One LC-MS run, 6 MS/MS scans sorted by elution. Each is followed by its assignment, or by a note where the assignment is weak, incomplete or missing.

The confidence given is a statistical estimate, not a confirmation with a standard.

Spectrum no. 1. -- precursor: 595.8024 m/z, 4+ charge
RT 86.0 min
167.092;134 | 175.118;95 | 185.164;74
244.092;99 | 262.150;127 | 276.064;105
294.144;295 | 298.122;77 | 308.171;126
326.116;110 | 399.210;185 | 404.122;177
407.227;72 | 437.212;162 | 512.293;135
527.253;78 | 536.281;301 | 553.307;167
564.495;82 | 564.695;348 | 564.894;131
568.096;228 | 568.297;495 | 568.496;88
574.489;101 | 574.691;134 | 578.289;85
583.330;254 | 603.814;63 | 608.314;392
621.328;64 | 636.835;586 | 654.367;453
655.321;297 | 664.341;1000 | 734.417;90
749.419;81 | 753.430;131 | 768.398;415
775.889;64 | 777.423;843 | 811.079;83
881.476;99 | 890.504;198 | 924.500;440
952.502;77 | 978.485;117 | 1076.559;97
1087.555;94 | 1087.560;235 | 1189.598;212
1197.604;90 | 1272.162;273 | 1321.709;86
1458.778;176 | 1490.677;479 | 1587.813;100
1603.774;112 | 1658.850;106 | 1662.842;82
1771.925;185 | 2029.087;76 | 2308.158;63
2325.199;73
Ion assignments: y1+ +R 175.118, y2+ +S 262.150, y3+ +H 399.210, y4+ +L 512.293, y5+ +A 583.330, y6+ +A 654.367, y7+ +V 753.430, y9+ +GN 924.500, y10+ +Y 1087.560, y11++ +Q 608.314, y13+ +C(+57.02)D 1490.677, y14+ +L 1603.774, b2+ +H(+57.02)L 308.171, b3+ +E 437.212, b4+ +V 536.281, b5+ +Q 664.341, b6+ +L 777.423, b7+ +L 890.504, y11-H2O+ 1197.604, a1+ 167.092, int(DQ) 244.092, int(C(+57.02)D) 276.064, int(C(+57.02)DQ) 404.122
ID: H(+57.02)LEVQLLC(+57.02)DQYGNVAALHSR
Conf.: 65%
Next best: (+57.02)-HLEVQLLC(+57.02)DQYGNVAALHSR (10%)
Same sequence; the site is what is uncertain.

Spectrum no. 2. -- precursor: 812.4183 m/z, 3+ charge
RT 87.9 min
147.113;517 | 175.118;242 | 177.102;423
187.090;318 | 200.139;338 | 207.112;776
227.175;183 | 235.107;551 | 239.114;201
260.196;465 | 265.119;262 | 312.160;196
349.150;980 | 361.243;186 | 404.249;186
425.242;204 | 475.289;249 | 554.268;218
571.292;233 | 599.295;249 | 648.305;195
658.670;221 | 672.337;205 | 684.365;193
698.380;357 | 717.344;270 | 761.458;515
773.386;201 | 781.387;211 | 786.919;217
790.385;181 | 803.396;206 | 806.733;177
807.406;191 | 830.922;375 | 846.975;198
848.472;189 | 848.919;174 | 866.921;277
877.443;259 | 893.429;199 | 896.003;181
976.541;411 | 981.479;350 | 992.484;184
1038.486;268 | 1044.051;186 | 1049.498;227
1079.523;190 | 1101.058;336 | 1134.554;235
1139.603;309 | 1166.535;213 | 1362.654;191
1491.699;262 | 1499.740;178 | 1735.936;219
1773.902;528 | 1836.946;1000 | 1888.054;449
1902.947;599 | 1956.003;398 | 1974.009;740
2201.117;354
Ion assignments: y1+ +K 147.113, y2+ +I 260.196, y3+ +T 361.243, y4+ +N 475.289, y13++ 786.919, y15+ +TY 1836.946, y16+ +H 1974.009, y17++ +I 1044.051, y18+ +N 2201.117, y18++ 1101.058, b2+ +AY 235.107, b3+ +N 349.150, b5+ +IH 599.295, b12+ 1491.699, b14++ +LQ 866.921, y16-H2O+ 1956.003, b18-H2O++ 1079.523, a2+ 207.112, parent-NH3+++ 806.733, int(HT) 239.114, int(TY) 265.119
ID: AYNIHTYAVH(+57.02)YTLQLDNTIK
Conf.: 65%
Next best: n/a

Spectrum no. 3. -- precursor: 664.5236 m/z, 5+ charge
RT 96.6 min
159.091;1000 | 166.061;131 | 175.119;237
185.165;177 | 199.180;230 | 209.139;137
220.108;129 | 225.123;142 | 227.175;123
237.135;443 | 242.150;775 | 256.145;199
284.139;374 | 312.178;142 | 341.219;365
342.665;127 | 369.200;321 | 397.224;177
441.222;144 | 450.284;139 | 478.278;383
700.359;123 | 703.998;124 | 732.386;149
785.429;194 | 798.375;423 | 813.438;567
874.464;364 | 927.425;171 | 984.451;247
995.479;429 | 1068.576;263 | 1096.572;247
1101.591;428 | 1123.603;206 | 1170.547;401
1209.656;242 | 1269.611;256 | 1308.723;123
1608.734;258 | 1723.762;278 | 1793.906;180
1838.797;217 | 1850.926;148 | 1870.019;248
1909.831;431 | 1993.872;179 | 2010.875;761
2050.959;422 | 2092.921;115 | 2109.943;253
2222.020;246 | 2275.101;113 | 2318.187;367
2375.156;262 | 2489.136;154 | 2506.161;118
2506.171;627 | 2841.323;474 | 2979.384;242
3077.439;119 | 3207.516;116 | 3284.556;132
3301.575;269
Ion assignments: y1+ +R 175.119, y2+ +H(+57.02) 369.200, y4++ +WE 342.665, y6+ +WN 984.451, y8+ +SV 1170.547, y9+ +V 1269.611, y12+ +SDH 1608.734, y13+ +D 1723.762, y14+ +D 1838.797, y15+ +A 1909.831, y16+ +T 2010.875, y17+ +V 2109.943, y20+ +PWL 2506.161, y23+ +PTH 2841.323, y25+ +VH 3077.439, b2+ +IQ 242.150, b3+ +V 341.219, b4+ +H 478.278, b7+ +PTH 813.438, b9+ +PW 1096.572, b10+ +L 1209.656, b11+ +V 1308.723, y17-NH3+ 2092.921, y20-NH3+ 2489.136, b2-NH3+ 225.123, a4+ 450.284, a9+ 1068.576, int(VH-CO) 209.139, int(VH) 237.135, int(PW-CO) 256.145, int(PW) 284.139, int(PWL) 397.224, int(PTHPWL) 732.386, imm(W) 159.091
ID: IQVHPTHPWLVTADDSDHVSVWNWEH(+57.02)R
Conf.: 45%
Next best: IQVHPTHPWLVTADDSDHVSVWNWE(+57.02)HR (10%)
Same sequence; the site is what is uncertain.

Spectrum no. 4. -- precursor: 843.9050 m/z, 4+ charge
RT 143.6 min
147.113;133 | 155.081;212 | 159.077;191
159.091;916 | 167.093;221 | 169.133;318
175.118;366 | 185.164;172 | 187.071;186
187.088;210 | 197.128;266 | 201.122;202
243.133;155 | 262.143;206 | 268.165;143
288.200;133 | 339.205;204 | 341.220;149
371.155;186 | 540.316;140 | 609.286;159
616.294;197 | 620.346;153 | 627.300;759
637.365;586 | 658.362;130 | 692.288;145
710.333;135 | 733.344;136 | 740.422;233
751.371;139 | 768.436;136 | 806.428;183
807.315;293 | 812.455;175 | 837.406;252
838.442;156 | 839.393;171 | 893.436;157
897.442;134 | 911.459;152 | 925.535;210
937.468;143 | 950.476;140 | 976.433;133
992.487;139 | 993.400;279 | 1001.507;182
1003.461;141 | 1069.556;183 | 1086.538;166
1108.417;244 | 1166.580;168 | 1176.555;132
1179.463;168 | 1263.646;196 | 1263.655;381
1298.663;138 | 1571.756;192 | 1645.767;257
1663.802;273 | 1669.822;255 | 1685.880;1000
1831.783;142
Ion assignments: y1+ +K 147.113, y2+ +D 262.143, y5+ +EDW 692.288, y6+ +D 807.315, y7+ +W 993.400, y8+ +D 1108.417, y9+ +A 1179.463, y16+ 1831.783, b8+ 812.455, b9+ +L 925.535, parent-NH3++++ 839.393, int(PGI) 268.165, imm(W) 159.091
ID: GKPTSLVELPFGWQPGIQEGAADWDEDWDK selected as M+1
Conf.: 90%
Next best: n/a
Order not shown by the fragments: G1-E8, P10-Q14, P15-A21, E26-W28

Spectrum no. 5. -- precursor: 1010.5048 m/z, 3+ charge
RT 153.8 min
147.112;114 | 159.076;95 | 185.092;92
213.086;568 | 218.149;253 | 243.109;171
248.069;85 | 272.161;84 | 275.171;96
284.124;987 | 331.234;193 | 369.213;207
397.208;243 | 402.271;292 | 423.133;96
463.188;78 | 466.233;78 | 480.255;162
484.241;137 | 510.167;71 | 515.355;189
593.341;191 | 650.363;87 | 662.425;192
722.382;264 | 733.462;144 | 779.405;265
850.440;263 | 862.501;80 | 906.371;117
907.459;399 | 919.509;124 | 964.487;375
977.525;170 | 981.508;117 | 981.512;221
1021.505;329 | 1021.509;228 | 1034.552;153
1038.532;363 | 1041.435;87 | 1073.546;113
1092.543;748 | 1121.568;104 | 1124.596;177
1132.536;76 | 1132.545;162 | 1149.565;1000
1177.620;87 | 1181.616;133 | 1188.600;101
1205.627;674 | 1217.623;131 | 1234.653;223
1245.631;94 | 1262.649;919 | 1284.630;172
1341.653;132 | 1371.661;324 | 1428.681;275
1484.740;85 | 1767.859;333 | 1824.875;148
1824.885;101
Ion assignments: none made
ID: no confident match

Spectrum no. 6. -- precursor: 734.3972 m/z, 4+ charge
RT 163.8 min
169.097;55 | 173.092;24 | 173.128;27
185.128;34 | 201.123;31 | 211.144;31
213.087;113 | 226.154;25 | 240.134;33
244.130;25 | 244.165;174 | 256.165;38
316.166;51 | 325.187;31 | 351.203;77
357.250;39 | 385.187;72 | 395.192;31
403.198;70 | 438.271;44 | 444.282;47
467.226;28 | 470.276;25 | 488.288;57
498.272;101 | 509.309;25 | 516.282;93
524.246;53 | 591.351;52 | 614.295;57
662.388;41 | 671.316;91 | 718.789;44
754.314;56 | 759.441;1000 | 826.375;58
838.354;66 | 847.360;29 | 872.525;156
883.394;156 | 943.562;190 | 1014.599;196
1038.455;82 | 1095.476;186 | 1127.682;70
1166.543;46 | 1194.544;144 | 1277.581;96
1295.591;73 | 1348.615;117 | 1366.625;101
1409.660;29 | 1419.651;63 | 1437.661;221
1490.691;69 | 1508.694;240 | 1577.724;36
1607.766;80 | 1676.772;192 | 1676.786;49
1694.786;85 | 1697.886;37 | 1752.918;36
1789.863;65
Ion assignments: y2+ +PK 244.165, y3+ +L 357.250, y4+ +S 444.282, y5+ +F 591.351, y6+ +A 662.388, y7+ +P 759.441, y8+ +L 872.525, y9+ +A 943.562, y10+ +A 1014.599, y11+ +L 1127.682, b4+ 524.246, b5+ +F 671.316, b7+ +PD 883.394, b9+ +PD 1095.476, b10+ +V 1194.544, b11+ +T 1295.591, b12+ +A 1366.625, b13+ +A 1437.661, b14+ +A 1508.694, b15+ +V 1607.766, y2-H2O+ 226.154, b11-H2O+ 1277.581, b12-H2O+ 1348.615, b13-H2O+ 1419.651, b14-H2O+ 1490.691, b16-H2O+ 1676.786, b17-H2O+ 1789.863, a10+ 1166.543, int(PA) 169.097, int(TA) 173.092, int(VT-CO) 173.128, int(LA) 185.128, int(VT) 201.123, int(LP) 211.144, int(PD) 213.087, int(TAA) 244.130, int(LAA) 256.165, int(PAF) 316.166, int(PAFS) 403.198, int(PAFSL) 516.282
ID: TDLH(+57.02)FPDPDVTAAAVSILAALPAFSLPK
Conf.: 55%
Next best: TD(+57.02)LHFPDPDVTAAAVSILAALPAFSLPK (10%)
Same sequence; the site is what is uncertain.

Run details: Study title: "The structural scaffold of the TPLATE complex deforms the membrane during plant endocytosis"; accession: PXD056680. Sample origin: Arabidopsis thaliana. The protease here was trypsin. Fragmented by HCD.